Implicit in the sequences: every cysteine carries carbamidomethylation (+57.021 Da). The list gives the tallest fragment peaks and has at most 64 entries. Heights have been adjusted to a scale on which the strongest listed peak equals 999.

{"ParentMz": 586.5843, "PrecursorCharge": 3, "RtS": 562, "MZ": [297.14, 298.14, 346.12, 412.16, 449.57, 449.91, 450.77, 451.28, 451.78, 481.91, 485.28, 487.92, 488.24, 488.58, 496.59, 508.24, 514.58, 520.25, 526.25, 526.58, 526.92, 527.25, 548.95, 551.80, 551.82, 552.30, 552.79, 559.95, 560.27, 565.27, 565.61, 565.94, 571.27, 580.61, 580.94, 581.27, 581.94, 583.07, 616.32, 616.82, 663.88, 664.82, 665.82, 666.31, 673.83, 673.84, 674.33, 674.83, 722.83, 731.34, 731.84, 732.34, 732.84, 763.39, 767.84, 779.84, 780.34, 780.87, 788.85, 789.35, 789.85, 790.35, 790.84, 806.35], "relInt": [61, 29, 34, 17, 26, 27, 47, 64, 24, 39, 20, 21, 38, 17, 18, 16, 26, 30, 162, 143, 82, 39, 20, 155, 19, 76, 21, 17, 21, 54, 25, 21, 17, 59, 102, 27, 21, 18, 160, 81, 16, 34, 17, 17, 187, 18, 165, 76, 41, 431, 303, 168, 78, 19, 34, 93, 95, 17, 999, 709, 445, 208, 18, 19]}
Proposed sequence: NRRKVMDSDEDDDY
Posterior probability: 99%
Mods: none
Chemical formula: C69H108N22O30S
Precursor mass error: -0.7 ppm
Cleavages seen: 6 of 13
Source protein: Programmed cell death protein 5 (PDCD5, O14737)
Position in protein: 112-125
Taxon: Homo sapiens
Precursor neutral mass: 1756.731 Da
Identified fragments:
- y2, 297.14
- b7(2+), 450.77
- b13(3+), 526.25
- b9(2+), 551.80
- precursor-H2O(3+), 580.94
- b10(2+), 616.32
- b11(2+), 673.83
- b12(2+), 731.34
- b13-H2O(2+), 779.84
- b13(2+), 788.85

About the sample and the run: The sample material stems from Homo sapiens. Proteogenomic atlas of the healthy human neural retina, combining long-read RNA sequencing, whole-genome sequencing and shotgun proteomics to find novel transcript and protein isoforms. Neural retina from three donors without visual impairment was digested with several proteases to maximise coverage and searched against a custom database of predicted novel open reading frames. Experimental condition: material: neural retina; clinical group: healthy (no visual impairment). Enzyme used for proteolysis: chymotrypsin. The data come from timsTOF Pro 2. Expect fragment mass errors of up to 0.5 m/z.